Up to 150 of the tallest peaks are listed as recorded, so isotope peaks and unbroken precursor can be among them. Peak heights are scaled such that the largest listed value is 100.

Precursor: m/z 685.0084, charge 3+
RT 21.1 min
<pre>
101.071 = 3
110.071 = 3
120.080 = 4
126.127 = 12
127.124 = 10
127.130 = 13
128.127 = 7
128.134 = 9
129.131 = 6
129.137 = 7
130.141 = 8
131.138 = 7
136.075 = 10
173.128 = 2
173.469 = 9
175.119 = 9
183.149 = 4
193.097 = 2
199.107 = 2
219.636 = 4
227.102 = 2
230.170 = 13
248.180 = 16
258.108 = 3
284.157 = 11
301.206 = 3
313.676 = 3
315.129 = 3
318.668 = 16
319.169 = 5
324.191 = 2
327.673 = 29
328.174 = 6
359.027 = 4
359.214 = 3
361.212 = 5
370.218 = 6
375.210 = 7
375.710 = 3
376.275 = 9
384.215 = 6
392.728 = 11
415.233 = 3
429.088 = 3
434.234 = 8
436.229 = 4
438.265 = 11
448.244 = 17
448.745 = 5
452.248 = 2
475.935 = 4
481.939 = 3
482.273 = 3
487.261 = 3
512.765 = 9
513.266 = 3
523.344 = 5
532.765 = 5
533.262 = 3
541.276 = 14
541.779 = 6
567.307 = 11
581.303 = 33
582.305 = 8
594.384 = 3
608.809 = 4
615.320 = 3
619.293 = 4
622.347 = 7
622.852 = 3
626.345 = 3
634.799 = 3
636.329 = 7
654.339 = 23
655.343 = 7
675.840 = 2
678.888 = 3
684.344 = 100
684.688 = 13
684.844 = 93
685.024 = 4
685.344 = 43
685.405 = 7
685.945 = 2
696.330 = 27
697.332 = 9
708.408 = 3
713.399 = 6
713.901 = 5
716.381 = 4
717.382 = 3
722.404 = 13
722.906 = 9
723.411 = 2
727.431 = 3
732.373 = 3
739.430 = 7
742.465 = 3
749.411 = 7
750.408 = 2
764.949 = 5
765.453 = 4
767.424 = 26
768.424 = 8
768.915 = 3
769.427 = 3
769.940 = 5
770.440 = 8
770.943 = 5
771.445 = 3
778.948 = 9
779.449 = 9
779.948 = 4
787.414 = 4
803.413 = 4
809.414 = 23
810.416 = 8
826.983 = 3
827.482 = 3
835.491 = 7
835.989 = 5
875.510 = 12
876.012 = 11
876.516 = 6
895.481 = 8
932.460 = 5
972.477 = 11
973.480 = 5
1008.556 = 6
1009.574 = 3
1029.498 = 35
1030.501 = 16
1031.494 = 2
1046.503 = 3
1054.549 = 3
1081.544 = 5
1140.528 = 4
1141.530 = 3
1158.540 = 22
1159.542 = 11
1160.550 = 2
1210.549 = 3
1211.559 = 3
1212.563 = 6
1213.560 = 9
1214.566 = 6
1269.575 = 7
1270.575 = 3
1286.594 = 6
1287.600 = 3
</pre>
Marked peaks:
- y9, 1029.498
- y5, 581.303
- b4^2+, 327.673
- y6, 696.330
- b5, 767.424
- y7, 809.414
- b4, 654.339
- y10, 1158.540
- b6^2+, 448.244
- y9 iso1, 1030.501
- b4-H2O^2+, 318.668
- b8^2+, 541.276
- reporter ion, 127.130
- cleaved tag, 230.170
- reporter ion, 126.127
- b3, 567.307
- b2, 438.265
- b3^2+, 284.157
- y8, 972.477
- y10 iso1, 1159.542
- reporter ion, 127.124
- immonium Y, 136.075
- reporter ion, 128.134
- y6 iso1, 697.332
- y1, 175.119
- b7^2+, 512.765
- y7 iso1, 810.416
- y5 iso1, 582.305
- b5 iso1, 768.424
- b6, 895.481
- reporter ion, 130.141
- y4, 434.234
- reporter ion, 129.137
- b4-H2O, 636.329
- b4 iso1, 655.343
- b5-H2O^2+, 375.210
- reporter ion, 128.127
- b5-H2O, 749.411
- reporter ion, 131.138
- y11-NH3, 1269.575
- a5, 739.430
- reporter ion, 129.131
- y11, 1286.594
- b8^2+ iso1, 541.779
- b4^2+ iso1, 328.174
- b5^2+, 384.215
- b6^2+ iso1, 448.745
- y8 iso1, 973.480
- b8, 1081.544
- b8-NH3^2+, 532.765
- b4-H2O^2+ iso1, 319.169
- immonium F, 120.080
- y10-H2O, 1140.528
- b2^2+, 219.636
- immonium H, 110.071
- QEG internal, 315.129
- b7^2+ iso1, 513.266
- y11 iso1, 1287.600
- QE internal, 258.108
- b5-H2O^2+ iso1, 375.710
- y11-NH3 iso1, 1270.575
- b1, 301.206
- b8-NH3^2+ iso1, 533.262
- b5 iso2, 769.427
- immonium Q, 101.071
- y10-H2O iso1, 1141.530
- a4, 626.345
- y11-H2O^2+, 634.799
- y10 iso2, 1160.550
- b5-H2O iso1, 750.408
Candidate sequences:
1. (+229.16)-AHESLQEGYLDFGTTR | high
Calculated mass: 2052.0115 Da | Explained intensity: 51% | Cleavages seen: 13 of 15 | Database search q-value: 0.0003 | Protein's organism: Chaetomium thermophilum | Observed mass: 2052.003 Da | Order not shown by the fragments: G13-T15

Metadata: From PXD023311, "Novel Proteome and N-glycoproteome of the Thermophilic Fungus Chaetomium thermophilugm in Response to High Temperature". organism=Thermochaetoides thermophila. Sample conditions: strain: CGMCC 3.17990; material: mycelium; medium: CCM medium; time: 3 days growth; temperature: 30, 50 and 55 °C mixed in one TMT set; fraction: 4. The enzyme used for digestion was trypsin. Mass spectrometer: Q Exactive Plus. Fragmentation method: HCD.